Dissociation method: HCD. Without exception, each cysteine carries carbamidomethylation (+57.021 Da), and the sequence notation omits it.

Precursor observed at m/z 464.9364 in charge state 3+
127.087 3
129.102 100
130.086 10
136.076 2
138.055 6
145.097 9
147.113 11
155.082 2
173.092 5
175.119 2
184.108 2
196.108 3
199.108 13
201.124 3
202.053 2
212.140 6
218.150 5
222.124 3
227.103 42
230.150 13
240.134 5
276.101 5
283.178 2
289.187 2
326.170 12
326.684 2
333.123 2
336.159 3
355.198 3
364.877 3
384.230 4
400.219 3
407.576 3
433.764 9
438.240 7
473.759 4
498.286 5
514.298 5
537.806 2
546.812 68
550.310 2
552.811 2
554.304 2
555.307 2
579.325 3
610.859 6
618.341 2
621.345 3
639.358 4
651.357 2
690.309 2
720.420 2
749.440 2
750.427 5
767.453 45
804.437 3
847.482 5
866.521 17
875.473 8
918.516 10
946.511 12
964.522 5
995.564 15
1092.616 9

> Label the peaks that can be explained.
ion	m/z
y_1 +K	147.113
y_2 +A	218.150
y_3 +A	289.187
y_3^2+	145.097
y_5 +PQ	514.298
y_7 +PR	767.453
y_7^2+	384.230
y_8 +V	866.521
y_8^2+	433.764
y_9 +E	995.564
y_9^2+	498.286
y_10 +P	1092.616
y_10^2+	546.812
y_10^3+	364.877
y_11^2+ +K	610.859
y_11^3+	407.576
b_2 +AT	173.092
b_10^2+	552.811
y_1-H2O	129.102
y_1-NH3	130.086
y_2-NH3	201.124
y_4-NH3	400.219
y_7-NH3	750.427
y_10-H2O^2+	537.806
b_2-H2O	155.082
b_3-H2O	283.178
b_11-H2O^2+	579.325
int(PE-CO)	199.108
int(TK-H2O)	212.140
int(PE)	227.103
int(TK)	230.150
int(PEV)	326.170
int(KPE)	355.198
int(PRPQA)	550.310
int(PRPQAA)	621.345

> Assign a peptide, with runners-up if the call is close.
ATKPEVPRPQAAK (0.99)